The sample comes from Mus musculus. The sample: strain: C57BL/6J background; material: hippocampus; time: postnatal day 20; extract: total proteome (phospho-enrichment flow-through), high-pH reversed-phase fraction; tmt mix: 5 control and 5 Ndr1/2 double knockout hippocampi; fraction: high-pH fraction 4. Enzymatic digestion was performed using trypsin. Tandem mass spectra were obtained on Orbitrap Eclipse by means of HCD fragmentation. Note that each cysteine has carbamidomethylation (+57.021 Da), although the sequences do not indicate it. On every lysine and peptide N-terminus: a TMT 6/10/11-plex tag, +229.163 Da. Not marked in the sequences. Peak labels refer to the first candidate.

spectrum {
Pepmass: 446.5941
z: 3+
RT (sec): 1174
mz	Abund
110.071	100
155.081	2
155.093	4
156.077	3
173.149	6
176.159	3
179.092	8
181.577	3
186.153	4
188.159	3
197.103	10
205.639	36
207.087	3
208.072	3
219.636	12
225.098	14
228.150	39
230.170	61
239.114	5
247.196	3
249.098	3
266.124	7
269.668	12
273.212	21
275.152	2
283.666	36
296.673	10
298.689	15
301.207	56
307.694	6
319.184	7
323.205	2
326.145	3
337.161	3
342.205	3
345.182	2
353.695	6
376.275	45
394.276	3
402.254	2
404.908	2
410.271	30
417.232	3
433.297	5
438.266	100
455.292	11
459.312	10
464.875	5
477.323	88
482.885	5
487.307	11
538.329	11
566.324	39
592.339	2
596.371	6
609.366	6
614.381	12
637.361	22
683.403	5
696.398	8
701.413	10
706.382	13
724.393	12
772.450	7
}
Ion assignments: 376.28 y1; 477.32 y2; 614.38 y3; 307.69 y3^2+; 701.41 y4; 772.45 y5; 301.21 b1; 438.27 b2; 219.64 b2^2+; 566.32 b3; 283.67 b3^2+; 637.36 b4; 319.18 b4^2+; 724.39 b5; 459.31 y2-18; 596.37 y3-18; 298.69 y3-18^2+; 683.40 y4-18; 342.21 y4-18^2+; 275.15 b3-17^2+; 706.38 b5-18; 353.70 b5-18^2+; 273.21 a1; 410.27 a2; 538.33 a3; 609.37 a4; 696.40 a5; 197.10 internal-SH-28; 207.09 internal-SH-18; 225.10 internal-SH; 239.11 internal-HT; 266.12 internal-HQ; 326.15 internal-SHT; 337.16 internal-HQA; 110.07 imm. H; 230.17 cleaved tag
ID: AHQASHTK
Assignment confidence: almost certain
Modified residues: only the fixed ones; Chemical formula: C52[13C]8H98N16[15N]2O16; Calculated monoisotopic mass: 1336.7617 Da; Cleavages seen: 7 of 7; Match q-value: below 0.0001; Protein match: General transcription factor 3C polypeptide 1 (Gtf3c1, Q8K284); Protein's organism: Mus musculus